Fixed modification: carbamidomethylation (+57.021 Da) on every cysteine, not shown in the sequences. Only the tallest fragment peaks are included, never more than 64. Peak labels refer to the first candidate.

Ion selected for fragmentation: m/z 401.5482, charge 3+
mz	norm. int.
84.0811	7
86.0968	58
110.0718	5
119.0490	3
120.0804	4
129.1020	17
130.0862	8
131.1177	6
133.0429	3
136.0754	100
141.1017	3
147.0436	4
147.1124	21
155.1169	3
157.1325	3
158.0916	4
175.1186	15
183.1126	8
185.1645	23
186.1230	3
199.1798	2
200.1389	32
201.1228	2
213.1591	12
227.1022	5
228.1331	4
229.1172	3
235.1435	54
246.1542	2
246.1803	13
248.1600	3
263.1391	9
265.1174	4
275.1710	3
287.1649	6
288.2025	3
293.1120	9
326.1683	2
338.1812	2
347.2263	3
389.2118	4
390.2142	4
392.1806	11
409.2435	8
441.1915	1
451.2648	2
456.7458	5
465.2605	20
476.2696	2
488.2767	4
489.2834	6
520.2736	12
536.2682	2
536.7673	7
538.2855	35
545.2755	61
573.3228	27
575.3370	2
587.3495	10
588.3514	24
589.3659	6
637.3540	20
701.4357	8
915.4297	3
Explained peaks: 175.1186 -> y1; 288.2025 -> y2; 465.2605 -> y7²⁺; 545.2755 -> y8²⁺; 915.4297 -> b7; 158.0916 -> y1-NH3; 456.7458 -> y7-NH3²⁺; 536.2682 -> y8-H2O²⁺; 536.7673 -> y8-NH3²⁺; 86.0968 -> imm L/I; 133.0429 -> imm C(cam)
Top hit: LCNREELLR [high, 99%]
Elemental formula: C49H87N17O16S
Error: -0.8 ppm
Matched intensity: 24%
Backbone bonds with an ion: 4 of 8
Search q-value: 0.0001
Protein match: Cysteine--tRNA ligase, cytoplasmic (100117013, A0A7M7G7S0)
Organism: Nasonia vitripennis

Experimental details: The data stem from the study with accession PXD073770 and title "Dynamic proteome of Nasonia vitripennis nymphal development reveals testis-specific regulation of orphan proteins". The sample under study is from Nasonia vitripennis. Protease: trypsin. Run on Q Exactive HF.